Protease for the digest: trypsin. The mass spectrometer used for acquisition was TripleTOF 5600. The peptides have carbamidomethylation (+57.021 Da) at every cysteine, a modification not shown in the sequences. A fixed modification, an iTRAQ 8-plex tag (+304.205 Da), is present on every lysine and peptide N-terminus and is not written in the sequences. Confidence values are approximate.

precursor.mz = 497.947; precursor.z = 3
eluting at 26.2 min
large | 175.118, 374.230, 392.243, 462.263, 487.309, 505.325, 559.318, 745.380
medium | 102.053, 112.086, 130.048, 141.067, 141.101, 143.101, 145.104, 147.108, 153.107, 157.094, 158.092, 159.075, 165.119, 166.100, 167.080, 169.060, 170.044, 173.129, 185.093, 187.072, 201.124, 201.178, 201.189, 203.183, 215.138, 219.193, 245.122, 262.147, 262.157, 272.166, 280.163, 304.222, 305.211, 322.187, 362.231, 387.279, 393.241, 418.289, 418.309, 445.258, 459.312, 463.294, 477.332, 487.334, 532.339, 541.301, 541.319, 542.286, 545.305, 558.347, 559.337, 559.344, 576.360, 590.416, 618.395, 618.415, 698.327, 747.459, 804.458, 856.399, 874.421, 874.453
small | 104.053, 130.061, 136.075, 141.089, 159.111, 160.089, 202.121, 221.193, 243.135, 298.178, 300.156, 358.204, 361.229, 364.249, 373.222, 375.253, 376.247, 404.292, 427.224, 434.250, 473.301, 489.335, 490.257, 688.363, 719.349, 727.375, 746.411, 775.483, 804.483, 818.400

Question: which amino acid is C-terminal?
The residue is arginine (R).

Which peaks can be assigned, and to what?
imm R-NH3 112.086 | y1-NH3+ 158.092 | internal-EG-CO 159.075 | internal-PS-H2O 167.080 | internal-EG-H2O 169.060 | internal-SI-CO 173.129 | y1+ 175.118 | internal-PS 185.093 | internal-EG 187.072 | internal-SI 201.124 | y2-NH3+ 245.122 | y2+ 262.147 | y5++ 280.163 | internal-LEG 300.156 | tag ion 305.211 | y3-NH3+ 358.204 | a1+ 364.249 | b1+ 392.243 | y4+ 462.263 | a2+ 477.332 | b2-H2O+ 487.309 | b2+ 505.325 | y5-H2O+ 541.301 | y5-NH3+ 542.286 | y5+ 559.318 | a3+ 590.416 | b3+ 618.415 | y6+ 688.363 | y7-H2O+ 727.375 | y7+ 745.380 | b4+ 747.459 | b5+ 804.483 | y8-H2O+ 856.399 | y8+ 874.421

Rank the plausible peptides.
1. SLLEGEPSISR - firm

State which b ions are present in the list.
b1, b2, b3, b4 and b5.

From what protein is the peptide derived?
G-protein coupled receptors family 3 profile domain-containing protein (GPR158, A0ABI7YDC2), residues 160 to 170.

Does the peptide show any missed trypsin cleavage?
No, none.

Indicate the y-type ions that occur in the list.
y1, y2, y4, y5, y6, y7 and y8.